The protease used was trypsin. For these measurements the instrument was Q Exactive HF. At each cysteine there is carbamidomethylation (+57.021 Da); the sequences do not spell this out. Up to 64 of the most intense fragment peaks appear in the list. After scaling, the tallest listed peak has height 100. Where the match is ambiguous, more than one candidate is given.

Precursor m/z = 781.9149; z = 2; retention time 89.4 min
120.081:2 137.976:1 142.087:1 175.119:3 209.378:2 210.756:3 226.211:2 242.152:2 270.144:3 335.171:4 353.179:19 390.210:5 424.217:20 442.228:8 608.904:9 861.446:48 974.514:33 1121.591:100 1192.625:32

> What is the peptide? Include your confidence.
- [Formyl]-LQTAFLTQIESQR, 90%

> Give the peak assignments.
1121.591 is y9; 861.446 is y7; 974.514 is y8; 1192.625 is y10; 424.217 is b4-H2O; 353.179 is b3-H2O; 442.228 is b4; 390.210 is y3; 270.144 is b2; 175.119 is y1; 242.152 is a2; 120.081 is imm(F); 142.087 is b1

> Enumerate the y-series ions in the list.
y1, y3, y7, y8, y9 and y10.

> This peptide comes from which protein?
Small ribosomal subunit protein uS3c (rps3, Q08365), residues 571 to 583.

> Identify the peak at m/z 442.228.
The peak at m/z 442.228 is b4: the first 4 residues (LQTA), charge 1+.

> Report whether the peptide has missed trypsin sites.
No.